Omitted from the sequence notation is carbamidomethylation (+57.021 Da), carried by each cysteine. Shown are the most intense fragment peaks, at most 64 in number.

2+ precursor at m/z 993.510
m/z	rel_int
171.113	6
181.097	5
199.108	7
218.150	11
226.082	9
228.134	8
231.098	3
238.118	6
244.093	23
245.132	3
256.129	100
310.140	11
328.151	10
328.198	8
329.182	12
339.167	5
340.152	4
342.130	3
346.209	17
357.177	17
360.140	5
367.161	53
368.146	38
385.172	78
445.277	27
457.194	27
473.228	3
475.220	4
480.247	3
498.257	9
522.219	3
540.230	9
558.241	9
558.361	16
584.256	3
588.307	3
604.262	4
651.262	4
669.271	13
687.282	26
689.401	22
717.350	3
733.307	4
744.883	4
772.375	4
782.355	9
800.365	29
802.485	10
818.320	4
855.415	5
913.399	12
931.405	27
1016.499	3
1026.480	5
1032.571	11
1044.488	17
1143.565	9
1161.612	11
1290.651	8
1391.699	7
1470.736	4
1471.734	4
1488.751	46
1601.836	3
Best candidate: [+27.9949]-INELPTEETEIMIVQAK (0.75) or another sequence or form (0.25)
Precursor neutral mass: 1985.005 Da
Marked peaks: {"218.150": "y2", "346.209": "y3", "445.277": "y4", "558.361": "y5", "689.401": "y6", "802.485": "y7", "1032.571": "y9", "1161.612": "y10", "1290.651": "y11", "1391.699": "y12", "1488.751": "y13", "744.883": "y13^2", "1601.836": "y14", "256.129": "b2", "385.172": "b3", "498.257": "b4", "328.198": "y3-18", "329.182": "y3-17", "1470.736": "y13-18", "1471.734": "y13-17", "238.118": "b2-18", "367.161": "b3-18", "368.146": "b3-17", "480.247": "b4-18", "228.134": "a2", "357.177": "a3", "171.113": "PT-28 internal", "181.097": "PT-18 internal", "199.108": "PT internal", "226.082": "NE-18 internal", "231.098": "TE internal", "244.093": "NE internal", "245.132": "IM internal", "310.140": "PTE-18 internal", "328.151": "PTE internal", "342.130": "TEE-18 internal", "360.140": "TEE internal", "457.194": "PTEE internal", "475.220": "TEIM internal", "558.241": "PTEET internal", "687.282": "PTEETE internal"}

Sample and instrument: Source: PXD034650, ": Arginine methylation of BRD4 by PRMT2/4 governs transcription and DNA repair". Species: Homo sapiens. Sample conditions: strain: HEK293T; material: Myc-BRD4 immunoprecipitate gel band; genotype: overexpression of Myc-BRD4. Proteins were digested with trypsin. Tandem mass spectra were obtained on Orbitrap Fusion Lumos by means of HCD fragmentation.